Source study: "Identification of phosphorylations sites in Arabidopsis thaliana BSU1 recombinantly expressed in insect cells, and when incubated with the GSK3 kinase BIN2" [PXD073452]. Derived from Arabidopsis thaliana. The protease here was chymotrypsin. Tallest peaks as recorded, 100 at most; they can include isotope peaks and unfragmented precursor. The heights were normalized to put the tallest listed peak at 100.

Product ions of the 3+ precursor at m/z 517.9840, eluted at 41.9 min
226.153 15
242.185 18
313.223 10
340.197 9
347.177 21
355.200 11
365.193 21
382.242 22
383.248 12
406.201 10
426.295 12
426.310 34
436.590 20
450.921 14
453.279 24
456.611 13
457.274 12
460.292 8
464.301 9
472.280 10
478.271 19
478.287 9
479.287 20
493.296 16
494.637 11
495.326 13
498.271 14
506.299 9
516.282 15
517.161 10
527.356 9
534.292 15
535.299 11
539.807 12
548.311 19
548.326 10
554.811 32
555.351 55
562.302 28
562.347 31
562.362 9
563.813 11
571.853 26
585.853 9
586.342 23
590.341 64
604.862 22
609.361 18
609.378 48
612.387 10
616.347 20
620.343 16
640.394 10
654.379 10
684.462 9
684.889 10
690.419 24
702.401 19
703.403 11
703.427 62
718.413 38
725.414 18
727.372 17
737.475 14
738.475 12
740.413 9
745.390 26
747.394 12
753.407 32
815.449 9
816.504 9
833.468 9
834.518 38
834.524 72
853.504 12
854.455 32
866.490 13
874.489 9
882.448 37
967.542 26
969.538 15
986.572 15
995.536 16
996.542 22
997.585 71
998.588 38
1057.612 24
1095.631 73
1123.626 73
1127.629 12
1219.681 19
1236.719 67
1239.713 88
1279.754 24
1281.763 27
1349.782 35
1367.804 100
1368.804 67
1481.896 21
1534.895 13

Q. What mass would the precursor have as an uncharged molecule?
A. 1550.930 Da, found by subtracting 1.00728 from the m/z and multiplying the difference by 3.

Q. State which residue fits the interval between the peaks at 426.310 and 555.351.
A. gap=129.041; residue=glutamate (E); residue mass=129.043

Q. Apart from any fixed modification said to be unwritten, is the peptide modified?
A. The answer is no.

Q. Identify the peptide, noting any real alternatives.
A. ALKIEYPKNIHLI (0.99)

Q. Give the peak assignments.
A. 1367.804 -> y11 | 1239.713 -> y10 | 997.585 -> y8 | 1368.804 -> y11 13C | 590.341 -> int. PKNIH | 703.427 -> int. PKNIHL | 555.351 -> b5 | 609.378 -> y5 | 834.518 -> y7 | 998.588 -> y8 13C | 718.413 -> b6 | 1349.782 -> y11-H2O | 426.310 -> b4 | 554.811 -> y9-H2O²⁺ | 453.279 -> int. PKNI | 690.419 -> a6 | 1057.612 -> b9 | 382.242 -> y3 | 365.193 -> int. NIH | 702.401 -> b12-NH3²⁺ | 534.292 -> int. KIEY | 737.475 -> y6 | 495.326 -> y4 | 383.248 -> y3 13C | 738.475 -> y6 13C | 563.813 -> y9²⁺ | 535.299 -> int. KIEY 13C | 313.223 -> b3 | 472.280 -> b8²⁺ | 654.379 -> b11²⁺ | 406.201 -> int. IEY | 585.853 -> b10²⁺ | 340.197 -> int. PKN | 527.356 -> a5

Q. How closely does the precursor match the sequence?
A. The computed m/z is 517.9801; the error is therefore +7.5 ppm.